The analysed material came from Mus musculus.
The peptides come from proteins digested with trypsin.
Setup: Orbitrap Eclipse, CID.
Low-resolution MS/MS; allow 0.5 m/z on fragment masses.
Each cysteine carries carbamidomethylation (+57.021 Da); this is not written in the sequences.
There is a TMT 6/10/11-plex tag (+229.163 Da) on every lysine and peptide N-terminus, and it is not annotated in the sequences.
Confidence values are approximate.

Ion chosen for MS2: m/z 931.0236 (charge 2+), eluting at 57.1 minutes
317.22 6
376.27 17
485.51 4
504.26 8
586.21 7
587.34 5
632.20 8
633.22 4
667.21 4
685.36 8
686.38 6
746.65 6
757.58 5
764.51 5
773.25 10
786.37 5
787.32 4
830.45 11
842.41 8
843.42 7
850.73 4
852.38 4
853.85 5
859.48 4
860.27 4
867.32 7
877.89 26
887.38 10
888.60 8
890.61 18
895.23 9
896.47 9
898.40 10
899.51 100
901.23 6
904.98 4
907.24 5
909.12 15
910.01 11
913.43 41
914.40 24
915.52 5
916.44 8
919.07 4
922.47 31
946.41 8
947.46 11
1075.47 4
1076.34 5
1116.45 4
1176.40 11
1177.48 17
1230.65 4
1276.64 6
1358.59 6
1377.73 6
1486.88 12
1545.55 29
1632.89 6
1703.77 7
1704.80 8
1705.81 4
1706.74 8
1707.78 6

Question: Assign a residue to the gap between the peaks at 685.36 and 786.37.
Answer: A gap of 101.01 fits threonine (T), residue mass 101.05.

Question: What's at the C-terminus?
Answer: Residue: lysine (K).

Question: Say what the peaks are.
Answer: b(1) (317.22), y(1) (376.27), y(2) (504.26), b(4) (586.21), y(3) (632.20), y(3)+i (633.22), b(5)-H2O (667.21), b(5) (685.36), y(12)^2 (773.25), b(6) (786.37), y(5)-NH3 (842.41), y(5) (859.48), a(7) (887.38), y(6) (946.41), y(7) (1075.47), b(9) (1116.45), y(8) (1176.40), y(10)-H2O (1358.59)

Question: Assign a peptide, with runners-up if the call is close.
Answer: SPATVTESNLQQK, near certain

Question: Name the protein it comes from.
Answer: Microtubule-associated serine/threonine-protein kinase 4 (Mast4, Q811L6), residues 1906 to 1918.

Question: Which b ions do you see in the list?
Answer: b1, b4, b5, b6 and b9.

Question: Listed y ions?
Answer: y1, y2, y3, y5, y6, y7, y8 and y12.

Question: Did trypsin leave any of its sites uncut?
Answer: No missed sites.